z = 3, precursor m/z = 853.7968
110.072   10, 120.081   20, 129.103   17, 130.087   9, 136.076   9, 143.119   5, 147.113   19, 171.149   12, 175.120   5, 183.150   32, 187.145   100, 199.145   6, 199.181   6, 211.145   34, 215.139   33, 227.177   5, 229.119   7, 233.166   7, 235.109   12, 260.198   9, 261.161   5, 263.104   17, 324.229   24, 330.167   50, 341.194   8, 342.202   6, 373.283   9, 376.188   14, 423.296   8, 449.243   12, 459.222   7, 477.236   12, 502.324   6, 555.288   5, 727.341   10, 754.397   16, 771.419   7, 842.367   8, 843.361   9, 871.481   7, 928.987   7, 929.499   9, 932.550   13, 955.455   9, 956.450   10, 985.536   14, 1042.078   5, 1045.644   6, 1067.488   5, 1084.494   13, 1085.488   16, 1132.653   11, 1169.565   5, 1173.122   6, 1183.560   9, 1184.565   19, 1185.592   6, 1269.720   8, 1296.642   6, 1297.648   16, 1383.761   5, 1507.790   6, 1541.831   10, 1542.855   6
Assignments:
110.07: imm H
120.08: imm F
129.10: y1-18
130.09: y1-17
136.08: imm Y
147.11: y1
187.15: y3^2
199.18: int. IL-28
215.14: b2
227.18: int. IL
229.12: int. LD
233.17: int. FI-28
235.11: int. DF-28
260.20: y2
261.16: int. FI
263.10: int. DF
330.17: b3
342.20: int. ILD
373.28: y3
376.19: int. LDF
449.24: a4
459.22: b4-18
477.24: b4
502.32: y4
771.42: y14^2
871.48: y16^2
928.99: y17^2
932.55: y8
985.54: y18^2
1042.08: y19^2
1045.64: y9
1132.65: y10
1173.12: y21^2
1269.72: y11
1383.76: y12
1541.83: y14
Candidate sequences:
1) TLDFILDTVSANHSLGPYLELLK (prob. 0.99)
Modified residues: none; Chemical formula: C118H187N27O36; Monoisotopic mass: 2558.3632 Da; Mass error: +2.1 ppm; Bonds covered: 16 of 22; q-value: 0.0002; Precursor neutral mass: 2558.369 Da; Order not fixed by the main ion series: T1-L2, T8-V9, S10-A11, G16-L19

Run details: Digested with trypsin. The fragments were produced by HCD.